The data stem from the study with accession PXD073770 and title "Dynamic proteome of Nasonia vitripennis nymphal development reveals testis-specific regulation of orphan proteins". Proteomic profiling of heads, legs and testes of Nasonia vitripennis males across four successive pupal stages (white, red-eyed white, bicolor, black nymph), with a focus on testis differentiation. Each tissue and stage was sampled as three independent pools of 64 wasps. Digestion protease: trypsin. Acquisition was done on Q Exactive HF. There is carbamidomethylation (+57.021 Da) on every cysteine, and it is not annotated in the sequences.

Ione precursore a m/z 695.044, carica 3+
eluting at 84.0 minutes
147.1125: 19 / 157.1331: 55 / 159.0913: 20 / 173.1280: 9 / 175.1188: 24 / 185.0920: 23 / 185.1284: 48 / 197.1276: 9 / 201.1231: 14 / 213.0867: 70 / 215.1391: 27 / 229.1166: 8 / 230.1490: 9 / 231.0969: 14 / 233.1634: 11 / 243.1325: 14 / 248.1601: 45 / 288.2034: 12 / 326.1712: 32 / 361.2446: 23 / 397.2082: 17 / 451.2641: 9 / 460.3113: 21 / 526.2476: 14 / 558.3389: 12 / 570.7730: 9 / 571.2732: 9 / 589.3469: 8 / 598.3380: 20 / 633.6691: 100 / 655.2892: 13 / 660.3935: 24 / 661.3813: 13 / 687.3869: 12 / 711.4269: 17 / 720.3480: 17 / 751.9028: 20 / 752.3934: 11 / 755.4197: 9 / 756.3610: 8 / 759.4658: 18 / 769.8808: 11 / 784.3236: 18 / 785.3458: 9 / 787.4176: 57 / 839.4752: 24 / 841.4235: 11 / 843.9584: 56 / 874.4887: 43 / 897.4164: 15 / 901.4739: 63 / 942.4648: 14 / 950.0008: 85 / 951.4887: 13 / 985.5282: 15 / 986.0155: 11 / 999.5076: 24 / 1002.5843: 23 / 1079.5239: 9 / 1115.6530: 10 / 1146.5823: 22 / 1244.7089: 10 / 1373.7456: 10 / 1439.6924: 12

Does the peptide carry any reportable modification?
No reportable modification.

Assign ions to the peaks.
ion	m/z
y1	147.1125
y2	248.1601
y3	361.2446
y4	460.3113
y6	660.3935
y7	759.4658
y8	874.4887
y9	1002.5843
y10	1115.6530
y10++	558.3389
y11	1244.7089
y12	1373.7456
y12++	687.3869
y13++	751.9028
y14++	787.4176
y15++	843.9584
y16++	901.4739
y17++	950.0008
y17+++	633.6691
y18++	985.5282
b2	185.1284
b4	397.2082
y2-H2O	230.1490
a2	157.1331
internal-PD-CO	185.0920
internal-IT-H2O	197.1276
internal-DL-CO	201.1231
internal-PD	213.0867
internal-IT	215.1391
internal-DL	229.1166
internal-EL	243.1325
internal-PDL	326.1712
internal-PDLAE	526.2476
internal-PDLAEE	655.2892

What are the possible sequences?
IAPDLAEEELKDVAEVITK, 0.99